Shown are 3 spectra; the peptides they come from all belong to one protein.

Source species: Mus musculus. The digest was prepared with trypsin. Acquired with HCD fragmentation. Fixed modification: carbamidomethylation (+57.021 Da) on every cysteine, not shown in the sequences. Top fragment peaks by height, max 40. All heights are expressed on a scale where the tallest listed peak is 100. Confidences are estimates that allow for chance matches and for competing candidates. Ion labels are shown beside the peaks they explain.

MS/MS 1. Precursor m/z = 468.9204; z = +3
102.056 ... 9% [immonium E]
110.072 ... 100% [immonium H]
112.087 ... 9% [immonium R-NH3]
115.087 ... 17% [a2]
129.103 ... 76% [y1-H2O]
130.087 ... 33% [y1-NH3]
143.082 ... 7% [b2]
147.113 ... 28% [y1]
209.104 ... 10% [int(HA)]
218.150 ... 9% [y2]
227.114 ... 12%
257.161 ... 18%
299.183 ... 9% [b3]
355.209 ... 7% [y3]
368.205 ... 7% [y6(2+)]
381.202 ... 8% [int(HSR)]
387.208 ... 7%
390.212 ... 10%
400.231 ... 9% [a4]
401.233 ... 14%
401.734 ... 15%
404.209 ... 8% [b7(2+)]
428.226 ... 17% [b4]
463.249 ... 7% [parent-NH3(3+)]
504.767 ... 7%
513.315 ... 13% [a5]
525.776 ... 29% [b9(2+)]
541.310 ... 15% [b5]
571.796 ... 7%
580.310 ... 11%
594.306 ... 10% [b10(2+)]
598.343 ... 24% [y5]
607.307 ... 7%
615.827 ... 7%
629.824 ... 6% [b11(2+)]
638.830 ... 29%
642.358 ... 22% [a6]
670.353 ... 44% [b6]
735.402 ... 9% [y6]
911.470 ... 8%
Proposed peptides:
* AARELEHSRHAK | near certain, 99%

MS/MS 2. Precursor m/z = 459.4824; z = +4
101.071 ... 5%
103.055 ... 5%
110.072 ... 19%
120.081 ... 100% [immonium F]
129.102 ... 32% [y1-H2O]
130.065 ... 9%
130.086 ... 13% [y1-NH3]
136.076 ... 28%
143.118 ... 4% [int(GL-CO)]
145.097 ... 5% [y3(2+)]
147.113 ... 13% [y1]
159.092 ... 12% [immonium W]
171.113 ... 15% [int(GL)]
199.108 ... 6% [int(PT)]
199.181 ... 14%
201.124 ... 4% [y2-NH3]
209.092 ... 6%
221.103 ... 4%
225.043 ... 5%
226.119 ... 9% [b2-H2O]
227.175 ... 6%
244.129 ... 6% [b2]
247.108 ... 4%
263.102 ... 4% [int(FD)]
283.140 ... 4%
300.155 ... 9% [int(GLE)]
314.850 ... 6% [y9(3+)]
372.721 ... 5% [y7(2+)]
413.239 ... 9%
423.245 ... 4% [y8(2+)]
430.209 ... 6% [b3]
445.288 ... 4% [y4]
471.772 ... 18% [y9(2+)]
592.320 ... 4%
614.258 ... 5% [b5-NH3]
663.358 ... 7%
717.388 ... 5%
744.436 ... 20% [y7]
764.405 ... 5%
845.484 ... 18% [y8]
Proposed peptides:
* DKWSNFDPTGLERAAK | near certain, 99%

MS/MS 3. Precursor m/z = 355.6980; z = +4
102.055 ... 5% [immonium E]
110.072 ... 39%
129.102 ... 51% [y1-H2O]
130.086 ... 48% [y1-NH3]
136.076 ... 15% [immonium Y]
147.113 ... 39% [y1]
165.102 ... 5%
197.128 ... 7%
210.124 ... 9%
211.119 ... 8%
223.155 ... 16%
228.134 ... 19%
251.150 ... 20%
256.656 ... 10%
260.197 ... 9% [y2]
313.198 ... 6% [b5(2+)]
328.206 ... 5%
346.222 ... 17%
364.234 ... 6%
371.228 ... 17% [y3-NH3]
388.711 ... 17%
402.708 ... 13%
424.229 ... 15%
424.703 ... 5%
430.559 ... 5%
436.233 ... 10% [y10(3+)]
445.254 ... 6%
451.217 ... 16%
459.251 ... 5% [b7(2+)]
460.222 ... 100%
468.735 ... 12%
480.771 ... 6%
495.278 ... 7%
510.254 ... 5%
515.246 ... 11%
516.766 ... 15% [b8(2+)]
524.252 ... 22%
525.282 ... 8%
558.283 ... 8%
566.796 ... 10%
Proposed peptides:
* LARQRYEDQLK | near certain, 99%

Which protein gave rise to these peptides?
ATPase family AAA domain-containing protein 3A (Atad3a, Q925I1).

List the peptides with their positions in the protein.
DKWSNFDPTGLERAAK (44-59), AARELEHSRHAK (60-71), LARQRYEDQLK (135-145).

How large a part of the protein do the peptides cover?
Residues covered: 39; residues in the protein: 591; coverage: 7%.